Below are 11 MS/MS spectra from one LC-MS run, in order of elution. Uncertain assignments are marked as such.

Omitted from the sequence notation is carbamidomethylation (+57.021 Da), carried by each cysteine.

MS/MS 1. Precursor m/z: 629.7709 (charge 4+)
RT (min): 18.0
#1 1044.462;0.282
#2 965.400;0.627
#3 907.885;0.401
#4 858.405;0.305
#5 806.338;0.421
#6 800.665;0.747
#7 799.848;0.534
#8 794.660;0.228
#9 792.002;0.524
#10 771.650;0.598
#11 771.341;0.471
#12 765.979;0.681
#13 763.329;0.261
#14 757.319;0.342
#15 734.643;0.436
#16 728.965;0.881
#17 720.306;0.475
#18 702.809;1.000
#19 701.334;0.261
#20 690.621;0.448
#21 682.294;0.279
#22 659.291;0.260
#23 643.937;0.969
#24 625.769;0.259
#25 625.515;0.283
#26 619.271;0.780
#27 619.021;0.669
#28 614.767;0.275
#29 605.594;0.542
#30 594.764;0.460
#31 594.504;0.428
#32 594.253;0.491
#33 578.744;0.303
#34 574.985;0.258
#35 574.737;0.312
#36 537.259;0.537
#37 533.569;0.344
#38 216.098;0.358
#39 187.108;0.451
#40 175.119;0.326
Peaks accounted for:
175.119	y1
701.334	y7
537.259	y10^2
659.291	y12^2
702.809	y13^2
771.341	y14^2
799.848	y15^2
533.569	y15^3
907.885	y17^2
605.594	y17^3
965.400	y18^2
643.937	y18^3
734.643	y20^3
806.338	y22^3
187.108	b2
625.515	p-NH3^4
216.098	internal SQ
625.769	p-NH3^4 isotope
Best candidate: VSQDR(+0.98)DSEGHSEDSERHSGSASR
Estimated confidence: 85%

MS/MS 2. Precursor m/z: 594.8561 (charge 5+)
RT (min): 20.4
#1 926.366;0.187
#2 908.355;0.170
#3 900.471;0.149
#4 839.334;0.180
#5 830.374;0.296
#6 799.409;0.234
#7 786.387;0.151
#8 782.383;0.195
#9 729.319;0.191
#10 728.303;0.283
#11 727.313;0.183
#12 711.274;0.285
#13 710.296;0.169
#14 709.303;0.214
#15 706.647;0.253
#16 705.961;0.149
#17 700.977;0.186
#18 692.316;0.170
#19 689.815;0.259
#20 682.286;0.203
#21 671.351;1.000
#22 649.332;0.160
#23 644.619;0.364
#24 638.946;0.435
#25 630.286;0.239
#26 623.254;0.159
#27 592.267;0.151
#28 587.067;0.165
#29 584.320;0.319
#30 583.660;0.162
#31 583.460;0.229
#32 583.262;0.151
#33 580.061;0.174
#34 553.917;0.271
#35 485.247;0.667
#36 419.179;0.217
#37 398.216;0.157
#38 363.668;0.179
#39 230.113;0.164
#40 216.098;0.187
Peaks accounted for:
398.216	y4
485.247	y5
584.320	y6
671.351	y7
799.409	y8
900.471	y9
682.286	y20^3
705.961	y21^3
583.262	b6
727.313	b8
782.383	y8-NH3
623.254	b7-NH3
709.303	b8-H2O
710.296	b8-NH3
419.179	b9-H2O^2
926.366	b19-NH3^2
216.098	internal SQ
230.113	internal TQ
Best candidate: GHR(+0.98)GSSGSQASDSEGHSENSDTQSVSGHGK
Estimated confidence: 30%
Not ruled out: GHRGSSGSQASDSEGHSENSDTQSVSGHGK isolated at M+1 (confidence 5%)
A deamidated peptide is hard to tell from a heavier isotope of the unmodified one.

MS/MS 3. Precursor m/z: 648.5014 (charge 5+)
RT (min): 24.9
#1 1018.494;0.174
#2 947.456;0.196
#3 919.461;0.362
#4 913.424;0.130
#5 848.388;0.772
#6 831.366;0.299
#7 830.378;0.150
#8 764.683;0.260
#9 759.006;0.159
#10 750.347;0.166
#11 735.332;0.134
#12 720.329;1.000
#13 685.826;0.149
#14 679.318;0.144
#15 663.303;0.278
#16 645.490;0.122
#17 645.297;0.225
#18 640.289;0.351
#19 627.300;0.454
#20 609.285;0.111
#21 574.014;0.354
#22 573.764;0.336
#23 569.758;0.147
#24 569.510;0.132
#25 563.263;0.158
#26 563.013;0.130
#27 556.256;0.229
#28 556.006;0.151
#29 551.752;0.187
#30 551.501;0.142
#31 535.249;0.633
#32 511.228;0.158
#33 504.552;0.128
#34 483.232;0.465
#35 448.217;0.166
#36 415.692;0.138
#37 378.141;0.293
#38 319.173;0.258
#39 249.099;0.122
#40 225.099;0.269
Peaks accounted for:
319.173	y3
448.217	y4
535.249	y5
663.303	y6
720.329	y7
848.388	y8
947.456	y9
1018.494	y10
685.826	y13^2
225.099	b2
830.378	y8-H2O
831.366	y8-NH3
415.692	y8-H2O^2
Best candidate: HSGSRHHEASTHADISRHSQAVQGQSEGSR isolated at M+2
Estimated confidence: 55%
Not ruled out: HSGSRHHEASTHADISRHSQ(+0.98)AVQGQSEGSR isolated at M+1 (confidence 35%)
A deamidated peptide is hard to tell from a heavier isotope of the unmodified one.

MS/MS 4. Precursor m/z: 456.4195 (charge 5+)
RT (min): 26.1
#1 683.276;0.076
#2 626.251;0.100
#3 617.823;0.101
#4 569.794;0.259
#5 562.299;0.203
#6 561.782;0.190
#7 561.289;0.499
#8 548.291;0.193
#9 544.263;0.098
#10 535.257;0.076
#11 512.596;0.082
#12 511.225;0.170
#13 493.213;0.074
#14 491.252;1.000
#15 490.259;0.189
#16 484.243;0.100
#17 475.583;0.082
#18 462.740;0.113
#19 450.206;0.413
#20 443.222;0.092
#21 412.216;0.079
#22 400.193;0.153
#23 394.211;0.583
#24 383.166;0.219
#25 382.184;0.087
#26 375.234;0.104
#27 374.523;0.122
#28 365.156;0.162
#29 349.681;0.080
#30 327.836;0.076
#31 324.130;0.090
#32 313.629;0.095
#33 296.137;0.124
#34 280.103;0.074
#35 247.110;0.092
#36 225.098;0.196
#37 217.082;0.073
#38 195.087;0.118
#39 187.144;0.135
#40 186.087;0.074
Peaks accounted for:
484.243	y10^2
562.299	y11^2
225.098	b2
296.137	b3
383.166	b4
511.225	b5
365.156	b4-H2O
493.213	b5-H2O
247.110	b5-H2O^2
Best candidate: HSASQEGQ(+0.98)DTIRGHPGSSRGGR
Estimated confidence: 65%
Not ruled out: HSASQEGQDTIRGHPGSSRGGR isolated at M+1 (confidence 20%)
A deamidated peptide is hard to tell from a heavier isotope of the unmodified one.

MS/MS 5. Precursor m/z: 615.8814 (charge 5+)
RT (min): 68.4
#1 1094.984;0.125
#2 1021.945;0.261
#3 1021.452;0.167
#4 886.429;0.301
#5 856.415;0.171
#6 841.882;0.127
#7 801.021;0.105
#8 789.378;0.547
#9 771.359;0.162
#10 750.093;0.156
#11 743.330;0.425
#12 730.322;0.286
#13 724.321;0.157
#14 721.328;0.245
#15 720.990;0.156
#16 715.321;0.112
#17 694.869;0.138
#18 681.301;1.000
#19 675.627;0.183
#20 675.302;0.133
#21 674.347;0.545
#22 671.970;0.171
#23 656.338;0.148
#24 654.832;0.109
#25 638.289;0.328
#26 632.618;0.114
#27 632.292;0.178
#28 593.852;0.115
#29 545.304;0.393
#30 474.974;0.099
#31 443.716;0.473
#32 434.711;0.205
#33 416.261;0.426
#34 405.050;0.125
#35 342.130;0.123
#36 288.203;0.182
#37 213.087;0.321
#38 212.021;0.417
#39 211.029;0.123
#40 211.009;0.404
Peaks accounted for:
288.203	y2
416.261	y3
545.304	y4
674.347	y5
789.378	y6
886.429	y7
443.716	y7^2
743.330	b6
856.415	b7
841.882	b14^2
638.289	b16^3
1021.452	b17^2
681.301	b17^3
1094.984	b18^2
730.322	b18^3
801.021	b20^3
656.338	y5-H2O
771.359	y6-H2O
434.711	y7-H2O^2
213.087	internal PD
342.130	internal PDE
Best candidate: RAEEEQLQSCKGHETEEFPDEEQLR isolated at M+1
Estimated confidence: 90%

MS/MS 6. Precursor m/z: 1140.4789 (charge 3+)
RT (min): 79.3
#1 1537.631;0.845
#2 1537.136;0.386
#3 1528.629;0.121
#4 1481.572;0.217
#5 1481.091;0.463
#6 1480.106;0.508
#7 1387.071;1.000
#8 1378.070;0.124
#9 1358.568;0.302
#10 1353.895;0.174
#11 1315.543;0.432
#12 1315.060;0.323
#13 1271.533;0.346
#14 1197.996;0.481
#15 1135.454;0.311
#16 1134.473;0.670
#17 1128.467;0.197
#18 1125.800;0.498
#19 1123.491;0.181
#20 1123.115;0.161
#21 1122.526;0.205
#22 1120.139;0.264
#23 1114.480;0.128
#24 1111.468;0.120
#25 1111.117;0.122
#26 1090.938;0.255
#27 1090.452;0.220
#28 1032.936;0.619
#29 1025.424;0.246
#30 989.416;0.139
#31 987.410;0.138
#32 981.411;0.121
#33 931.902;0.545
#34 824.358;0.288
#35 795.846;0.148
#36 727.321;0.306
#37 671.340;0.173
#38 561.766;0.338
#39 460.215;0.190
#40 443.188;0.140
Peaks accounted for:
1122.526	y10
561.766	y10^2
727.321	y13^2
795.846	y14^2
824.358	y15^2
931.902	y17^2
989.416	y18^2
1032.936	y19^2
1090.452	y20^2
1197.996	y22^2
1271.533	y23^2
1315.060	y24^2
1358.568	y25^2
1387.071	y26^2
1480.106	y27^2
1537.631	y28^2
1025.424	y28^3
460.215	b4
1111.468	b10
1378.070	y26-H2O^2
1528.629	y28-H2O^2
443.188	b4-NH3
1134.473	p-NH3^3
Best candidate: TSRN(+0.98)WGSSFSQDSDSQGHSEDSERWSGSASR isolated at M+1
Estimated confidence: 90%

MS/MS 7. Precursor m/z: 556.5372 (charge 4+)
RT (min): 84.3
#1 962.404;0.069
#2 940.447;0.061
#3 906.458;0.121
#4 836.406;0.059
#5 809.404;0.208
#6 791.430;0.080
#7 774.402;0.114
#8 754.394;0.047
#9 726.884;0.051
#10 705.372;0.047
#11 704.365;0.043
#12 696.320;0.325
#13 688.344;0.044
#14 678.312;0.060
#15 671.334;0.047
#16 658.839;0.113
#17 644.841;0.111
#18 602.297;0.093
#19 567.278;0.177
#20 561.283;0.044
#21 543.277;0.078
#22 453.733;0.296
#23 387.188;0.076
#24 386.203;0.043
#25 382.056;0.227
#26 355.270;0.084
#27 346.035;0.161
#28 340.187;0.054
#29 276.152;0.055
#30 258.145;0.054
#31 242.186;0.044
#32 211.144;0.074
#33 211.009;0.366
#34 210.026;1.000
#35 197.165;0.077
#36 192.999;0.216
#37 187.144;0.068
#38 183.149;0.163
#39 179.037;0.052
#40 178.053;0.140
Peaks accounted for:
567.278	y4
696.320	y5
809.404	y6
906.458	y7
453.733	y7^2
242.186	b2
355.270	b3
774.402	b7
602.297	b11^2
658.839	b12^2
258.145	y2-H2O
386.203	y3-H2O
387.188	y3-NH3
678.312	y5-H2O
340.187	internal PLE
Best candidate: KIICMGAKEN(+0.98)GLPLEYQEK isolated at M+1
Estimated confidence: 90%

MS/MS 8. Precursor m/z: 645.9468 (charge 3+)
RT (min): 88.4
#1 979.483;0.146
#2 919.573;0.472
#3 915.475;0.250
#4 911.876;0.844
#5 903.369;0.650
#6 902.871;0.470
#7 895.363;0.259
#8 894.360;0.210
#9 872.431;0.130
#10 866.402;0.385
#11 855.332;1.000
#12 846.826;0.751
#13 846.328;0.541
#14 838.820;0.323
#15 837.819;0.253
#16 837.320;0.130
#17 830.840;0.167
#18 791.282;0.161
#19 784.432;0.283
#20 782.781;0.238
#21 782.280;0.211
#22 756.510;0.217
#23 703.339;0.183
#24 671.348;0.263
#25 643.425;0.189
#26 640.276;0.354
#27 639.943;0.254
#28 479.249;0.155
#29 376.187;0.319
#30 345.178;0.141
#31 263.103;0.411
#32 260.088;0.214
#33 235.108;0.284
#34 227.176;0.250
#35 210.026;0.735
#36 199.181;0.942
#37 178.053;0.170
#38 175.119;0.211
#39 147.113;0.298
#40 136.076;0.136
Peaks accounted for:
147.113	y1
855.332	y13^2
911.876	y14^2
227.176	b2
872.431	b7
830.840	b13^2
895.363	b14^2
846.328	y13-H2O^2
846.826	y13-NH3^2
902.871	y14-H2O^2
903.369	y14-NH3^2
199.181	a2
639.943	p-H2O^3
640.276	p-NH3^3
136.076	Y immonium
Best candidate: ILNEMRDQYEQMAEK, carrying a calcium ion in place of two protons (+37.947 Da) at an undetermined site
Estimated confidence: 25%

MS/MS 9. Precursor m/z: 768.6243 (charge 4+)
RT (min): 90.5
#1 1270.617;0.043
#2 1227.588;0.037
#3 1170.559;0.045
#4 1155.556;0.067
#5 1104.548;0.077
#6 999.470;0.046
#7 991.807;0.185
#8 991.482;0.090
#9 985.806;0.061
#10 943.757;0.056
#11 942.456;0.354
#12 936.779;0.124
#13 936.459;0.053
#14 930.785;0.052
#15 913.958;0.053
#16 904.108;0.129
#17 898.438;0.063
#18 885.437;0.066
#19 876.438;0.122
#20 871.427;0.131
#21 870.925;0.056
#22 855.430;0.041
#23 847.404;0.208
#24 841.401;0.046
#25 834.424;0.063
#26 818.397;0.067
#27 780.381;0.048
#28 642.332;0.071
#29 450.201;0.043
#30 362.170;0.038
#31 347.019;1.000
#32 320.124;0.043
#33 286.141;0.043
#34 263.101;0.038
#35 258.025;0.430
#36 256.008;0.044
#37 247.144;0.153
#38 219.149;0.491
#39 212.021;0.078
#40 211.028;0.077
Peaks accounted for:
450.201	y4
999.470	y9
1155.556	y11
642.332	y12^2
1104.548	y21^2
780.381	y22^3
818.397	y23^3
1270.617	y24^2
847.404	y24^3
904.108	y26^3
942.456	y27^3
991.482	y28^3
247.144	b2
362.170	b3
876.438	y16-NH3^2
219.149	a2
263.101	internal FN(+0.98)
286.141	internal N(+0.98)GL
320.124	internal FN(+0.98)G
991.807	y28^3 isotope
Best candidate: VFN(+0.98)GLSNMGSHTGKELDKGVQGLNHGMDK
Estimated confidence: 55%
Not ruled out: VFNGLSNMGSHTGKELDKGVQGLNHGMDK isolated at M+1 (confidence 10%)
A deamidated peptide is hard to tell from a heavier isotope of the unmodified one.

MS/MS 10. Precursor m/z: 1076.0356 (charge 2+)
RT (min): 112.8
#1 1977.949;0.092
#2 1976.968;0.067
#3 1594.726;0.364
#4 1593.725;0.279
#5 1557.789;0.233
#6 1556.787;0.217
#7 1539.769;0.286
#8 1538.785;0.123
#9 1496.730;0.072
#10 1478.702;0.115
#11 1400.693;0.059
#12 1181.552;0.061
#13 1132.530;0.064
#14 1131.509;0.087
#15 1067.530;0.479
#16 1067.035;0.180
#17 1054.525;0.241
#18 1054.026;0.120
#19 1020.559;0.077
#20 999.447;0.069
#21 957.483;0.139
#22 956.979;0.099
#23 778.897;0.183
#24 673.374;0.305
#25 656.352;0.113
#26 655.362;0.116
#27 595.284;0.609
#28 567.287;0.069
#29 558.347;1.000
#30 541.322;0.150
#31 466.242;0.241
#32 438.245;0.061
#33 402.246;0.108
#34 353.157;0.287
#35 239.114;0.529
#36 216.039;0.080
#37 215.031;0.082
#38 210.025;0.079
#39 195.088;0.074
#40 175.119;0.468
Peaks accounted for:
175.119	y1
558.347	y4
673.374	y5
1020.559	y8
1556.787	y12
778.897	y12^2
956.979	y15^2
239.114	b2
353.157	b3
466.242	b4
595.284	b5
1131.509	b9
1478.702	b12
1593.725	b13
1976.968	b16
541.322	y4-NH3
656.352	y5-NH3
1538.785	y12-H2O
1539.769	y12-NH3
438.245	a4
567.287	a5
1067.035	p-H2O^2
1067.530	p-NH3^2
957.483	y15^2 isotope
1557.789	y12 isotope
1594.726	b13 isotope
Best candidate: THNLEPYFESFIN(+0.98)NLRR
Estimated confidence: 99%

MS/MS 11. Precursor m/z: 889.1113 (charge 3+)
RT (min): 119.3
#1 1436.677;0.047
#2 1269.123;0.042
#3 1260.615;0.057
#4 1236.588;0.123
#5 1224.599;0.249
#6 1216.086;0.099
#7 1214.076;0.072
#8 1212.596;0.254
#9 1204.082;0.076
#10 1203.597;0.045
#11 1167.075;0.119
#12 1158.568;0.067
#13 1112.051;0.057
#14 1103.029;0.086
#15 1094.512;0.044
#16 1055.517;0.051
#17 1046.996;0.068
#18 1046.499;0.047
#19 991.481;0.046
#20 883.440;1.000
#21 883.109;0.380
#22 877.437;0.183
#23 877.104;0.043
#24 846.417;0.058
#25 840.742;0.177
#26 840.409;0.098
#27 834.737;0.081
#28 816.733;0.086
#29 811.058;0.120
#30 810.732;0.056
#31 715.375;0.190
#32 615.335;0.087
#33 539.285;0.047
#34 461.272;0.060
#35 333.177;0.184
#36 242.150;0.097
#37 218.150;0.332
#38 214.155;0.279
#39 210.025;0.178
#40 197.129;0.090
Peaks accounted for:
218.150	y2
333.177	y3
461.272	y4
615.335	y11^2
715.375	y13^2
991.481	y18^2
1055.517	y19^2
1112.051	y20^2
1212.596	y22^2
1269.123	y23^2
242.150	b2
1236.588	b11
1436.677	b13
1046.499	b19^2
1103.029	b20^2
1167.075	b21^2
1224.599	b22^2
1046.996	y19-NH3^2
1203.597	y22-H2O^2
1204.082	y22-NH3^2
1260.615	y23-NH3^2
539.285	b5-NH3
1094.512	b20-NH3^2
1158.568	b21-NH3^2
1216.086	b22-NH3^2
214.155	a2
883.109	p-H2O^3
883.440	p-NH3^3
Best candidate: QISNLQQSISDAEQRGENALKDAK + a sodium ion in place of a proton (+21.982 Da) (site open)
Estimated confidence: 40%

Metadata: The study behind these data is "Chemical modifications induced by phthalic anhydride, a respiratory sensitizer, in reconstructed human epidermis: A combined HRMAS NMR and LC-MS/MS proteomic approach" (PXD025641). The sample is from Homo sapiens. Sample conditions: material: reconstructed human epidermis. The enzyme used for digestion was trypsin. The mass spectrometer used for acquisition was Q Exactive HF.